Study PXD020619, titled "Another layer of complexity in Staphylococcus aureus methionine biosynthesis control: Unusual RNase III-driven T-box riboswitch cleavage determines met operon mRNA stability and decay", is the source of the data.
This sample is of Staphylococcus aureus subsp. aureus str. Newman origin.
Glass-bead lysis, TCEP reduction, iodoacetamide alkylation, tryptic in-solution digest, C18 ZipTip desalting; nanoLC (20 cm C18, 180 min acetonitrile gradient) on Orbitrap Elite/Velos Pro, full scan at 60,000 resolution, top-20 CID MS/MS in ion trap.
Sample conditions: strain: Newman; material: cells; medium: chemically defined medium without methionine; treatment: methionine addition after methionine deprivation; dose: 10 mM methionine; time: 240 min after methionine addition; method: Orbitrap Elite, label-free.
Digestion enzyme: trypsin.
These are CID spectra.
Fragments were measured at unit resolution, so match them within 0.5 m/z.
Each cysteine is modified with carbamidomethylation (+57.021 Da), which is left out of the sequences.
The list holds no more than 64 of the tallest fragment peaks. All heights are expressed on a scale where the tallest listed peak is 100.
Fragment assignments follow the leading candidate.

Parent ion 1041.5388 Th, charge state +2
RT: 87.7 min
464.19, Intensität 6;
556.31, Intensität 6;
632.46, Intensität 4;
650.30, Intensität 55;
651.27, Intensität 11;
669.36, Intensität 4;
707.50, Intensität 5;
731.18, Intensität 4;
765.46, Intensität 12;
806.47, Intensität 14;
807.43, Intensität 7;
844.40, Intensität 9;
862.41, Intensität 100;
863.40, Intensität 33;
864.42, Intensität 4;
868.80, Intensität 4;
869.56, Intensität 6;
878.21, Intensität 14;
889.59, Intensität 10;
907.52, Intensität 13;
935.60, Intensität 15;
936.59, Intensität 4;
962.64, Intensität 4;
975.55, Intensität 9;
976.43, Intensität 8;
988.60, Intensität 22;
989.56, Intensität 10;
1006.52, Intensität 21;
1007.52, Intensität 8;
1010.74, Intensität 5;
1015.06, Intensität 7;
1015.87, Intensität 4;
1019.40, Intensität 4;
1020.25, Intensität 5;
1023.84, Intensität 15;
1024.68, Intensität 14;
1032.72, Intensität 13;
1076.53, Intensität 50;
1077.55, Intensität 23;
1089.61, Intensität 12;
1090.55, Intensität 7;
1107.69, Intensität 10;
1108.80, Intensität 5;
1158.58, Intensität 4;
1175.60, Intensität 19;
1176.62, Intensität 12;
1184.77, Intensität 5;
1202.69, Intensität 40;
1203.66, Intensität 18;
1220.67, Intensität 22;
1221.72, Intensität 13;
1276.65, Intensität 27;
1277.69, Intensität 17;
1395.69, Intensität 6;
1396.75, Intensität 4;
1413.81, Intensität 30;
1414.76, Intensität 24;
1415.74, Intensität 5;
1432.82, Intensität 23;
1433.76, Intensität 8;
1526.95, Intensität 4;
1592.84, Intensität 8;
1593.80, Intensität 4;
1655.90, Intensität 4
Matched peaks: 464.19 -> y4, 556.31 -> b5, 650.30 -> y6, 651.27 -> y6+i, 669.36 -> b6, 707.50 -> y13(2+), 765.46 -> y7, 806.47 -> b7, 807.43 -> b7+i, 844.40 -> y8-H2O, 862.41 -> y8, 863.40 -> y8+i, 878.21 -> y16(2+), 889.59 -> b8-H2O, 907.52 -> b8, 935.60 -> y17(2+), 975.55 -> y9, 988.60 -> b9-H2O, 989.56 -> b9-H2O+i, 1006.52 -> b9, 1007.52 -> b9+i, 1032.72 -> precursor-H2O(2+), 1076.53 -> y10, 1077.55 -> y10+i, 1089.61 -> b10-H2O, 1090.55 -> b10-H2O+i, 1107.69 -> b10, 1108.80 -> b10+i, 1158.58 -> y11-NH3, 1175.60 -> y11, 1176.62 -> y11+i, 1202.69 -> b11-H2O, 1203.66 -> b11-H2O+i, 1220.67 -> b11, 1221.72 -> b11+i, 1276.65 -> y12, 1277.69 -> y12+i, 1395.69 -> y13-H2O, 1413.81 -> y13, 1432.82 -> b13, 1433.76 -> b13+i, 1655.90 -> y15
Possible sequences:
1. IVDVEIHTVTLPN[Deamidated]GETSTR [high, 99%]
Molecular formula: C89H148N24O33
Monoisotopic mass: 2081.0641 Da
Mass error: -0.5 ppm
Bond coverage: 13 of 18
Species: Staphylococcus aureus
Observed mass: 2081.063 Da